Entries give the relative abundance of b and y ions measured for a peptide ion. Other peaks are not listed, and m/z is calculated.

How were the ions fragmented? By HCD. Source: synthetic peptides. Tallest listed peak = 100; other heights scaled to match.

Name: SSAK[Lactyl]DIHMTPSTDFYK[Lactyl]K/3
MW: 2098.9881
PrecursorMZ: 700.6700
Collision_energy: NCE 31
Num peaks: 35
147.113 54 y1
175.071 92 b2
246.108 5 b3
281.129 1 b5++
329.184 12 y4++
347.229 50 y2
406.201 18 b7++
437.221 7 y6++
446.225 8 b4
471.721 10 b8++
510.292 20 y3
522.245 6 b9++
529.264 26 y8++
561.251 15 b5
579.787 4 y9++
645.308 2 y10++
657.361 50 y4
674.336 7 b6
713.837 23 y11++
722.325 4 b13++
770.379 15 y12++
811.394 15 b7
827.893 12 y13++
927.951 26 y14++
960.467 33 y7
963.469 63 y15++
977.449 4 b16++
1006.985 3 y16++
1043.483 19 b9
1057.520 100 y8
1140.535 1 b10
1158.568 28 y9
1227.567 1 b11
1289.608 17 y10
1539.751 1 y12

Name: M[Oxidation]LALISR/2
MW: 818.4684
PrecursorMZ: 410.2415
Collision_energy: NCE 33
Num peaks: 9
175.119 46 y1
244.663 1 y4++
261.127 14 b2
280.182 1 y5++
332.164 7 b3
375.235 27 y3
488.319 40 y4
559.356 100 y5
672.440 22 y6

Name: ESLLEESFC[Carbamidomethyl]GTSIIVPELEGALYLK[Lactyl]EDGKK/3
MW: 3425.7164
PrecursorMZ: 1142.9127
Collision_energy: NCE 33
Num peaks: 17
147.113 39 y1
217.082 23 b2
330.166 35 b3
443.250 19 b4
447.256 13 y4
576.299 19 y5
776.415 23 y6
881.467 43 y15++
889.499 24 y7
931.001 18 y16++
1052.562 21 y8
1165.646 20 y9
1293.705 37 y11
1453.651 19 b13
1535.832 20 y13
1761.927 100 y15
1860.995 15 y16